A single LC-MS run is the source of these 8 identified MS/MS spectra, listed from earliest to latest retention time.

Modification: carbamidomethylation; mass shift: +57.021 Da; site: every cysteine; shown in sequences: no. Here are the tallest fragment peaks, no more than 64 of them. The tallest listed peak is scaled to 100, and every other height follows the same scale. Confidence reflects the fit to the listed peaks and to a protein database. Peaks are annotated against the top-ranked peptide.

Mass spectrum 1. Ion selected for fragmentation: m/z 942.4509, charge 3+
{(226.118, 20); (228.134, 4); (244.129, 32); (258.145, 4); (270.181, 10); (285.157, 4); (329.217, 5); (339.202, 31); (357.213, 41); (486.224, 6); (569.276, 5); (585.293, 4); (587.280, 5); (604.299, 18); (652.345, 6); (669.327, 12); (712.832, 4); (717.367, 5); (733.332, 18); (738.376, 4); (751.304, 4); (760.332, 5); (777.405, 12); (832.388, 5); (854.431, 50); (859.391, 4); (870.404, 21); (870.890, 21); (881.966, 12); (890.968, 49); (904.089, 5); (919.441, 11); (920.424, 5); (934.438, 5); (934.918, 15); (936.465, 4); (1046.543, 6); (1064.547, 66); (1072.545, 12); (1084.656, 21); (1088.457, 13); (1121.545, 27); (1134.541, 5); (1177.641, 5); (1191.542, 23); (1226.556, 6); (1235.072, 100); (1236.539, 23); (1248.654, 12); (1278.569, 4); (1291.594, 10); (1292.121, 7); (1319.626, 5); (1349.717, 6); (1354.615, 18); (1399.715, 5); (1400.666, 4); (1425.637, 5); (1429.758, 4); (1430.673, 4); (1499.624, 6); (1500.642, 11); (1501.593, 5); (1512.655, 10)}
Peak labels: {"226.118": "b2-18", "244.129": "b2", "258.145": "y2-18", "329.217": "a3", "339.202": "b3-18", "357.213": "b3", "587.280": "y11-18^2", "604.299": "y5", "733.332": "y6", "832.388": "y7", "919.441": "y8", "1134.541": "y10", "1191.542": "y11", "1226.556": "y23-17^2", "1235.072": "y23^2", "1291.594": "y24^2", "1354.615": "y12", "1400.666": "b13", "1425.637": "y13", "1512.655": "y14"}
Assignment: DKLPSTAEVKEDSAYGSQSVEQEAEK 0.90
Precursor neutral mass: 2824.331 Da

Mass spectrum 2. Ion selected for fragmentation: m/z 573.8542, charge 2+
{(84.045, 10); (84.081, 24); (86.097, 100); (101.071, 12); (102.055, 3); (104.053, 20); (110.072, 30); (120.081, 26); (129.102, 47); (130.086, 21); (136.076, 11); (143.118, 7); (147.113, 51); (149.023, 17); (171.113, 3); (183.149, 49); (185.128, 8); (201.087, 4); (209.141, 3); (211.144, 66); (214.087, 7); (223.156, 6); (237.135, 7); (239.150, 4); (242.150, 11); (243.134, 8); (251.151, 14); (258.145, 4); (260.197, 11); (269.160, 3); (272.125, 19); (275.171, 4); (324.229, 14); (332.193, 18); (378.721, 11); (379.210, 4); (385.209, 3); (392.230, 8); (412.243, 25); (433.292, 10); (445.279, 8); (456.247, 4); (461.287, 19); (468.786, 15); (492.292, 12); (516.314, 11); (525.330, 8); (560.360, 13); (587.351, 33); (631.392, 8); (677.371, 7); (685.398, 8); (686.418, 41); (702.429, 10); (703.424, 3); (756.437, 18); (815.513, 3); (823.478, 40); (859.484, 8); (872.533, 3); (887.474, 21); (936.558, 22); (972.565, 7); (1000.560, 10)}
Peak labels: {"84.045": "immonium Q-17", "84.081": "immonium K-17", "86.097": "immonium L/I", "101.071": "immonium Q", "110.072": "immonium H", "129.102": "y1-18", "130.086": "y1-17", "143.118": "internal VA-28", "147.113": "y1", "171.113": "internal VA", "183.149": "a2", "185.128": "internal AL", "209.141": "internal HV-28", "211.144": "b2", "223.156": "internal LH-28", "237.135": "internal HV", "242.150": "internal VAA", "251.151": "internal LH", "258.145": "y2-17", "275.171": "y2", "324.229": "b3", "332.193": "y3", "379.210": "internal HVAA", "412.243": "y8^2", "433.292": "a4", "445.279": "y4", "461.287": "b4", "468.786": "y9^2", "492.292": "b10-17^2", "516.314": "y5", "525.330": "y10^2", "560.360": "b5", "587.351": "y6", "631.392": "b6", "686.418": "y7", "702.429": "b7", "815.513": "b8", "823.478": "y8", "872.533": "b9", "936.558": "y9"}
Assignment: PLLHVAALGQK 0.99
Precursor neutral mass: 1145.694 Da

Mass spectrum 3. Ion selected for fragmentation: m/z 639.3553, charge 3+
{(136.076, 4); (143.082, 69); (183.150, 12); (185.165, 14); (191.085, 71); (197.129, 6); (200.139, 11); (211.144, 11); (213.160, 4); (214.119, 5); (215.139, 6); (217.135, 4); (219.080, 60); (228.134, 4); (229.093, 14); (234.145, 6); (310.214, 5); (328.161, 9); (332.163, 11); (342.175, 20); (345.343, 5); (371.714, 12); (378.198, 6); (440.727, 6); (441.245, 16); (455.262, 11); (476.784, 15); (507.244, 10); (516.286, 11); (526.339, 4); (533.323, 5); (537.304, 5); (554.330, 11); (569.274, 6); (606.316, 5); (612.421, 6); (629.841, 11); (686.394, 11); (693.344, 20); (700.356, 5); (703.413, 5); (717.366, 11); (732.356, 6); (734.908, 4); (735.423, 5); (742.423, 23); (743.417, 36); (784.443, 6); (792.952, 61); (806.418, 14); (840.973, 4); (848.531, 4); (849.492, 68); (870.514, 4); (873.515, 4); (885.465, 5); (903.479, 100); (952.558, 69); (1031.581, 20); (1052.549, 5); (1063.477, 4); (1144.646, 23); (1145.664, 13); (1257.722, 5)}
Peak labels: {"183.150": "internal PI-28", "185.165": "internal IV-28", "191.085": "a2", "200.139": "internal NL-28", "211.144": "internal PI", "213.160": "internal IV", "214.119": "internal VN", "219.080": "b2", "228.134": "internal NL", "229.093": "internal NN", "234.145": "y2", "328.161": "internal VNN", "332.163": "b3", "342.175": "internal NNL", "378.198": "y4", "441.245": "internal IVNN", "455.262": "internal NNLL", "507.244": "y5", "516.286": "y10^2", "606.316": "y6", "686.394": "y13^2", "693.344": "y7", "734.908": "y14-17^2", "743.417": "y14^2", "784.443": "y15-17^2", "792.952": "y15^2", "806.418": "y8", "840.973": "y16-17^2", "849.492": "y16^2", "885.465": "b17^2", "903.479": "y9", "1031.581": "y10", "1144.646": "y11", "1257.722": "y12"}
Assignment: SMIVNNLLKPISVEGSSK 0.99
Precursor neutral mass: 1915.044 Da

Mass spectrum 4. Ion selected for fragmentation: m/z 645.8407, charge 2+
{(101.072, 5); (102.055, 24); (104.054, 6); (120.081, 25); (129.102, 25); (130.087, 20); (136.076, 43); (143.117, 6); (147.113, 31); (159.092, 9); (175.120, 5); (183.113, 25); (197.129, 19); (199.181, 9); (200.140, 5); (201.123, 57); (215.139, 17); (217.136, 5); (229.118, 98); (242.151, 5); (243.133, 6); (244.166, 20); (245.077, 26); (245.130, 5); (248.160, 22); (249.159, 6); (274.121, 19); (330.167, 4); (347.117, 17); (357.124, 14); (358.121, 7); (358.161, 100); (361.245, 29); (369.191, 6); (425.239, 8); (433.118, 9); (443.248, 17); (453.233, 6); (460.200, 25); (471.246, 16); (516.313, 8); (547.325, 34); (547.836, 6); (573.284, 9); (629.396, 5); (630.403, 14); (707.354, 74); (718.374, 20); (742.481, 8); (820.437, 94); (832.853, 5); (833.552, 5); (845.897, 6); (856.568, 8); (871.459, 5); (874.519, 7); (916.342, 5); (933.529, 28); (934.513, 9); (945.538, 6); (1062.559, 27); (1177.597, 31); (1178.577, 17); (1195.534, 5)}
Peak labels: {"102.055": "immonium E", "129.102": "y1-18", "130.087": "y1-17", "147.113": "y1", "159.092": "immonium W", "197.129": "internal LT-18", "201.123": "a2", "215.139": "internal LT", "229.118": "b2", "243.133": "internal EI", "245.077": "internal DE", "248.160": "y2", "274.121": "internal IC", "330.167": "a3", "347.117": "internal CW", "358.161": "b3", "361.245": "y3", "443.248": "a4", "453.233": "b4-18", "460.200": "internal ICW", "471.246": "b4", "547.325": "y4", "573.284": "internal IICW", "707.354": "y5", "820.437": "y6", "933.529": "y7", "1062.559": "y8", "1177.597": "y9"}
Assignment: LDEIICWLTK 0.99
Precursor neutral mass: 1289.667 Da

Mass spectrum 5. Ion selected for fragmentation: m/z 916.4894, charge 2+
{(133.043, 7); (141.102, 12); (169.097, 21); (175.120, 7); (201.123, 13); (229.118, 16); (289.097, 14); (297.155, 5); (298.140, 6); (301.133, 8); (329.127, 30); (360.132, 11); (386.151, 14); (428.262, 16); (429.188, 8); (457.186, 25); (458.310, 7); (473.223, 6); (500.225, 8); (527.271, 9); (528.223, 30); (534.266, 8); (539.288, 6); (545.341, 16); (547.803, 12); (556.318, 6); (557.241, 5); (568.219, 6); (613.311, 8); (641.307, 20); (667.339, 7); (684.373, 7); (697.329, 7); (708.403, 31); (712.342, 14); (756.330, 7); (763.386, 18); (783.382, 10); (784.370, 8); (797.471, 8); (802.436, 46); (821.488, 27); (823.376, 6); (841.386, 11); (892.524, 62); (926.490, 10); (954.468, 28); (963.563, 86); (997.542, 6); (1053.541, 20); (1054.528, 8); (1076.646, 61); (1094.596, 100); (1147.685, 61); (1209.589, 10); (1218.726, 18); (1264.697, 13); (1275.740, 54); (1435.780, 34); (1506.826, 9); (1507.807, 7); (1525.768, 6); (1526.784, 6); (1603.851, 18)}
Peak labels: {"133.043": "immonium C(cam)", "141.102": "internal PA-28", "169.097": "internal PA", "175.120": "y1", "201.123": "a2", "229.118": "b2", "289.097": "internal ACG", "298.140": "internal EPA", "329.127": "internal PAC", "360.132": "internal ACGA", "386.151": "internal PACG", "457.186": "internal PACGA", "458.310": "y4", "528.223": "internal PACGAA", "545.341": "y5", "557.241": "b5", "708.403": "y6", "756.330": "b8", "802.436": "y16^2", "821.488": "y7", "892.524": "y8", "963.563": "y9", "1076.646": "y10", "1147.685": "y11", "1218.726": "y12", "1275.740": "y13", "1435.780": "y14", "1506.826": "y15", "1603.851": "y16"}
Assignment: VEPACGAALAAIYSGLLR 0.99
Precursor neutral mass: 1830.964 Da

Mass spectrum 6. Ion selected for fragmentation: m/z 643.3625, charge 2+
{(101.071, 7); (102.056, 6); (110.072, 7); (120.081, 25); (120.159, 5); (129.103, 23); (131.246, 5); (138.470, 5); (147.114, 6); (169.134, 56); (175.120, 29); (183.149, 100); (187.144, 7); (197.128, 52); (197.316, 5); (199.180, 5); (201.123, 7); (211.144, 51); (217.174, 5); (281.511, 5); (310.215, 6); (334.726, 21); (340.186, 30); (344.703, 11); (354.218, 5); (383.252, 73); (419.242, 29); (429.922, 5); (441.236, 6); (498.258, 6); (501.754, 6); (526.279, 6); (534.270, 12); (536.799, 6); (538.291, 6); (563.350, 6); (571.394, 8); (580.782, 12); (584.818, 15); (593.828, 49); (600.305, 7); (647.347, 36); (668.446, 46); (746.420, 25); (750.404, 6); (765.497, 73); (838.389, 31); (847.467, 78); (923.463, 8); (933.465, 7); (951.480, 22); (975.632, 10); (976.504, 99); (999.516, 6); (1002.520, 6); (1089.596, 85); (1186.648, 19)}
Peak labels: {"102.056": "immonium E", "169.134": "a2", "175.120": "y1", "183.149": "internal PL-28", "197.128": "b2", "201.123": "internal TV", "211.144": "internal PL", "310.215": "b3", "340.186": "internal PLE", "419.242": "y3", "441.236": "internal PLET", "534.270": "y4", "584.818": "y10-18^2", "593.828": "y10^2", "647.347": "y5", "746.420": "y6", "847.467": "y7", "976.504": "y8", "1089.596": "y9", "1186.648": "y10"}
Assignment: VPLETVLDMLR 0.99
Precursor neutral mass: 1284.710 Da

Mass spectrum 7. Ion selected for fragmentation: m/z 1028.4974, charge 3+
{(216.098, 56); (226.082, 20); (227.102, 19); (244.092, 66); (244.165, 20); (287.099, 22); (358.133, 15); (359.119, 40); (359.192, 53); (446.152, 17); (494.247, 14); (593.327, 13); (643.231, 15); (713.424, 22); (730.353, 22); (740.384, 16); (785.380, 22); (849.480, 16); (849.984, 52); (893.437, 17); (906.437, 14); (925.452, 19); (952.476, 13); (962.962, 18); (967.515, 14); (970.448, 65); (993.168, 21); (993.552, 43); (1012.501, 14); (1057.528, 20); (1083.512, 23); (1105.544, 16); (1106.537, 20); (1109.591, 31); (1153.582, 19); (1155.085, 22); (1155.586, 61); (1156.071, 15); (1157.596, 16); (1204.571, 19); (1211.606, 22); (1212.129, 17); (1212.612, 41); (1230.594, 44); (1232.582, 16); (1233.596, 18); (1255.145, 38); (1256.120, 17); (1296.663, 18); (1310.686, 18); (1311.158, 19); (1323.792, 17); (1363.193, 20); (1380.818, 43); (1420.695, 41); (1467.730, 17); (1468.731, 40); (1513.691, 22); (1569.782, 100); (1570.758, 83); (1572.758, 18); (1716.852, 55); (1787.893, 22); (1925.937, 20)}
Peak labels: {"216.098": "a2", "226.082": "b2-18", "227.102": "internal PE", "244.092": "b2", "359.119": "b3", "359.192": "y3", "446.152": "b4", "494.247": "internal WVHA", "643.231": "b6-18", "785.380": "y13^2", "962.962": "y16^2", "970.448": "y8", "1012.501": "y17^2", "1083.512": "y9", "1105.544": "y18^2", "1155.085": "y19^2", "1155.586": "y19^2 13C", "1211.606": "y20^2", "1230.594": "y10", "1255.145": "y21^2", "1513.691": "b13", "1569.782": "y13", "1716.852": "y14", "1787.893": "y15"}
Assignment: NEDSQSIVWVHAFPELFLSCLNHPDK as its M+1 isotope 0.90
Precursor neutral mass: 3082.470 Da (M+1 peak)

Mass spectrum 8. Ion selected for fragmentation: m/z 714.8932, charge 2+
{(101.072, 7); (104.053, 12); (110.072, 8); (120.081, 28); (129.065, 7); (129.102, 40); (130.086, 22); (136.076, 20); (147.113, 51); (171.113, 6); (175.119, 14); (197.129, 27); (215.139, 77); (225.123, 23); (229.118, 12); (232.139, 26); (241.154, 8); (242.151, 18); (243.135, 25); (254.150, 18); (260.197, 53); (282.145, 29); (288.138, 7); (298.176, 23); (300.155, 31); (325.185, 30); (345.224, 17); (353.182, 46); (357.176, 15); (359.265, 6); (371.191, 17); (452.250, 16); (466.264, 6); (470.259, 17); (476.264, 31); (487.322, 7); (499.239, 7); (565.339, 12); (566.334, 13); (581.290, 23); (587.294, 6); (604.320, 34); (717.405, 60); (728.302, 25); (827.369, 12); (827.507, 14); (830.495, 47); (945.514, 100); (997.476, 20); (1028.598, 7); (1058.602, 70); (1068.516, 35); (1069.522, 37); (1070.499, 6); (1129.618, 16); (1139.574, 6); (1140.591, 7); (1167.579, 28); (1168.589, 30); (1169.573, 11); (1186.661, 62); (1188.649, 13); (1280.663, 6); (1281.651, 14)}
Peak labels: {"101.072": "immonium Q", "104.053": "immonium M", "129.065": "internal GA", "171.113": "internal LG", "175.119": "y1", "215.139": "a2", "225.123": "b2-18", "229.118": "internal LD", "232.139": "y2", "242.151": "internal LQ", "243.135": "b2", "282.145": "b3-18", "300.155": "b3", "345.224": "y3", "353.182": "b4-18", "357.176": "internal GALD", "371.191": "b4", "466.264": "b5-18", "470.259": "internal DILQ", "476.264": "y4", "581.290": "b6-18", "587.294": "y5-17", "604.320": "y5", "717.405": "y6", "830.495": "y7", "945.514": "y8", "1058.602": "y9", "1186.661": "y11"}
Assignment: ELGALDILQMLGR 0.90
Precursor neutral mass: 1427.772 Da

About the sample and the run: Source species: Homo sapiens. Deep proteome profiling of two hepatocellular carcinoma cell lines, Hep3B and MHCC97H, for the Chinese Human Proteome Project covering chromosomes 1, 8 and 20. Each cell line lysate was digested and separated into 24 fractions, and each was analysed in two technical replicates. Recorded for this sample: run type: fraction series; strain: Hep3B; material: cells; health: hepatocellular carcinoma; method: Q Exactive, data-dependent LC-MS/MS; fraction: fraction 17. Which fragmentation method? HCD.